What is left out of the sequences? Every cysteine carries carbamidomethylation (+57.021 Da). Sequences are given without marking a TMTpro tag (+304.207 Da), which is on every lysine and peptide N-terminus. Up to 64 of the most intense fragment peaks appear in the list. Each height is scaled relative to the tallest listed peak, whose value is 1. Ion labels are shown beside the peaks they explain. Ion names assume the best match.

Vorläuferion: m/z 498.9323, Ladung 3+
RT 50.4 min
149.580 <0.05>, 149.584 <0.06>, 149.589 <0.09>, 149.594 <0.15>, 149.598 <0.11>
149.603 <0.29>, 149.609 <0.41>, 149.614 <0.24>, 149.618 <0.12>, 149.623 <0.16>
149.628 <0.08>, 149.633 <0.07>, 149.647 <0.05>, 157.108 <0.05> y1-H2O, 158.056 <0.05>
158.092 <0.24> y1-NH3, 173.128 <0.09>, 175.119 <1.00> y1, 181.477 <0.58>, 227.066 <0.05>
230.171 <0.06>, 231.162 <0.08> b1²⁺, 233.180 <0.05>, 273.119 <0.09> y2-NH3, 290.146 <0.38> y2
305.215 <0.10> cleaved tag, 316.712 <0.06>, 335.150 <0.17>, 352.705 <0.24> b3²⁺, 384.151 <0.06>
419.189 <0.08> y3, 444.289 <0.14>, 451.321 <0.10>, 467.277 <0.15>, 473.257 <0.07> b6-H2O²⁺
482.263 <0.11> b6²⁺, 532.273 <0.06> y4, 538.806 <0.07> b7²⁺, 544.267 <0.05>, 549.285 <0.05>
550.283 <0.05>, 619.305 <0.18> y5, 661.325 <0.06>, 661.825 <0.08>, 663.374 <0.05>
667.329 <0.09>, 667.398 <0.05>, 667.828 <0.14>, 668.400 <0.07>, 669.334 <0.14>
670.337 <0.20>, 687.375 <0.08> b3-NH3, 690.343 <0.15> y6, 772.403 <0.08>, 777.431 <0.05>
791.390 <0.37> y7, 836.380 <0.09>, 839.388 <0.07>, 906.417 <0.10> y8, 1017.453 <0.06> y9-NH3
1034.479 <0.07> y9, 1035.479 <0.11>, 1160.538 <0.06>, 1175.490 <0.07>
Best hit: RQDTASLEDR (confidence 99%)
Modified residues: only the fixed ones | Precursor error: -0.5 ppm | Matched intensity: 42% | Cleavages seen: 9 of 9 | Measured neutral mass: 1493.775 Da

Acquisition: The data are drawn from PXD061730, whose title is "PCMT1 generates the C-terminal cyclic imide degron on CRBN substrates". Species listed for the study: Homo sapiens and Mus musculus. The study tests whether the enzyme PCMT1 forms the C-terminal cyclic imide degron recognised by cereblon (CRBN), and how PCMT1 and CRBN regulate substrates such as GLUL and PPA1. The deposited runs are high-pH fractions of one TMT-multiplexed proteome of hippocampus from wild-type and Crbn knockout mice, with 4 mice per genotype. Recorded for this sample: run type: fraction series; material: hippocampus; tmt channels: wild type and Crbn knockout mice (4 each); fraction: 4. Digested with trypsin. Instrument: Orbitrap Eclipse (fragmentation by HCD).